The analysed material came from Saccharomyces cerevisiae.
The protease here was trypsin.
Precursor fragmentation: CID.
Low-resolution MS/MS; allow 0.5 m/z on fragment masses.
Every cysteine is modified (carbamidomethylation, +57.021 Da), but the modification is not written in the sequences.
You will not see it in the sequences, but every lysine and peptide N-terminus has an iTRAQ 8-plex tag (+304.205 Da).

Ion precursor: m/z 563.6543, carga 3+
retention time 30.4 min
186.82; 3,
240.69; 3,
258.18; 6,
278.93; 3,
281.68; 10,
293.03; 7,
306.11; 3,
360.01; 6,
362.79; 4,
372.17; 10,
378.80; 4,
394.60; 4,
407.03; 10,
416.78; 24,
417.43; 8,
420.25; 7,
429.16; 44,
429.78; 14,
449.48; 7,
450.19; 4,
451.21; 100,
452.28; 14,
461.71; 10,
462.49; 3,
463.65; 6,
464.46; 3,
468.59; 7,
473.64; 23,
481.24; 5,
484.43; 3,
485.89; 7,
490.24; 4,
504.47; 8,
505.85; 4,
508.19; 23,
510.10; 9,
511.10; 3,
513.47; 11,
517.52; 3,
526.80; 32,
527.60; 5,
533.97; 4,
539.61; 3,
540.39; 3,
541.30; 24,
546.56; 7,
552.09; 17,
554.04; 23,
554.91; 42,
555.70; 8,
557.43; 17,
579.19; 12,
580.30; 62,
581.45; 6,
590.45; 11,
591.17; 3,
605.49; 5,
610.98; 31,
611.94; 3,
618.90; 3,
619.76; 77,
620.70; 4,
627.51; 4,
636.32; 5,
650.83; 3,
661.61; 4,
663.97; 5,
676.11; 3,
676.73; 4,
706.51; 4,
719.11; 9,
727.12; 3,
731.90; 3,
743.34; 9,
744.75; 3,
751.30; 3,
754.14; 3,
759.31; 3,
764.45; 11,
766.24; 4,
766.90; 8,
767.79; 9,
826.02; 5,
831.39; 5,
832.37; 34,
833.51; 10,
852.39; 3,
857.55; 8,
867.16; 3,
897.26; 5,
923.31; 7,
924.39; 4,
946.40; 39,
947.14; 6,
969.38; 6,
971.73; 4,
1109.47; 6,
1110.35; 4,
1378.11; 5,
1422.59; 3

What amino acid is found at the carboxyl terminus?
The residue is lysine (K).

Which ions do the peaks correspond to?
451.21 is y1, 619.76 is b7 2+, 580.30 is y2, 429.16 is y4 2+, 554.91 is b6 2+, 946.40 is b5, 832.37 is b4, 610.98 is b7-H2O 2+, 416.78 is b4 2+, 473.64 is b5 2+, 452.28 is y1 13C, 579.19 is y6 2+, 833.51 is b4 13C, 372.17 is y3 2+, 743.34 is y3, 719.11 is b3, 857.55 is y4, 485.89 is y5 2+, 1109.47 is b6, 581.45 is y2 13C, 636.32 is y7 2+, 1110.35 is b6 13C

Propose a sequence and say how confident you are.
LDWINYEK
How sure: 0.99
Other contenders: -